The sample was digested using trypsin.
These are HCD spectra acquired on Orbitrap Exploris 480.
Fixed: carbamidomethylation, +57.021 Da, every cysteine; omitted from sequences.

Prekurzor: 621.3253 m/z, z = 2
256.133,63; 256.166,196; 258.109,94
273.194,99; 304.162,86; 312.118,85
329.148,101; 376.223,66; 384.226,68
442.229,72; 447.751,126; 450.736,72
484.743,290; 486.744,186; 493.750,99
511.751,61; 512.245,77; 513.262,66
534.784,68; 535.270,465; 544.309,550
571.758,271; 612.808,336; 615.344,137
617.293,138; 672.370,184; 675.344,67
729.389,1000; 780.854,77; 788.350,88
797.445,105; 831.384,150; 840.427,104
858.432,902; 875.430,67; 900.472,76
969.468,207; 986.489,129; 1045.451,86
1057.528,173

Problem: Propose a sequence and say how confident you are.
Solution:
1) ALAQEGGAPASAAK, 0.99

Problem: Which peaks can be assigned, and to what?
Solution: y4 376.223, y6 +PA 544.309, y7 +A 615.344, y8 +G 672.370, y9 +G 729.389, y10 +E 858.432, y11 +Q 986.489, y11++ 493.750, y12 +A 1057.528, b3 +ALA 256.166, b4 +Q 384.226, b5 +E 513.262, y10-H2O 840.427, y11-NH3 969.468, y11-H2O++ 484.743, precursor-NH3++ 612.808, QE internal 258.109, AQE internal 329.148, LAQE internal 442.229